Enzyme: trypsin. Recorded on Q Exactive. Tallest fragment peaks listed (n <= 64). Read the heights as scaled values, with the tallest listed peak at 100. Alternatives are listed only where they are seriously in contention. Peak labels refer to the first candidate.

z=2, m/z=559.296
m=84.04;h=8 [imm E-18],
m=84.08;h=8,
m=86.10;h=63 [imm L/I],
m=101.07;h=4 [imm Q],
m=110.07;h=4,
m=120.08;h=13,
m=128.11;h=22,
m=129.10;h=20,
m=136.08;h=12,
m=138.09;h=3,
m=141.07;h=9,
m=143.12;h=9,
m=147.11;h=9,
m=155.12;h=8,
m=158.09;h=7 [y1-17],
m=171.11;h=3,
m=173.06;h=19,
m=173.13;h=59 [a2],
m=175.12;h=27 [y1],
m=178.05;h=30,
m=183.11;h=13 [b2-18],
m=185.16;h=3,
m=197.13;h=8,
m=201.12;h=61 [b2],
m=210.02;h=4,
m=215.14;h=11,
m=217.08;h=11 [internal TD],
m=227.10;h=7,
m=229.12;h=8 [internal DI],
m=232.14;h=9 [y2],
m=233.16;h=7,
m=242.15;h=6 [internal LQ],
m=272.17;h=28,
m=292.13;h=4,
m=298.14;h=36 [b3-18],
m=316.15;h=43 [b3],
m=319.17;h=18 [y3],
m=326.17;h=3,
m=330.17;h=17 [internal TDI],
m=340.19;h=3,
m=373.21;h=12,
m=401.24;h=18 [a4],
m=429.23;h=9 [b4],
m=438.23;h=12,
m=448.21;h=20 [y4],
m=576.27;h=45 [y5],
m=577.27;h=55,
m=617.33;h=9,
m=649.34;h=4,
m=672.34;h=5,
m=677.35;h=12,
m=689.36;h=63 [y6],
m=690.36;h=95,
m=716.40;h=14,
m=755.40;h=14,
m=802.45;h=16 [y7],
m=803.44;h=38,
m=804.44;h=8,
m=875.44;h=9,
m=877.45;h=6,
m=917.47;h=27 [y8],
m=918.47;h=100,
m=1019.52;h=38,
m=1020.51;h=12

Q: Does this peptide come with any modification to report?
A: The answer is no.

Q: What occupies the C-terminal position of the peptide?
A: R (arginine).

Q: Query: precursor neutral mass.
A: From (m/z − 1.00728) × 2 we get 1116.577 Da.

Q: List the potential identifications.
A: VTDILQESGR
Conf.: 0.99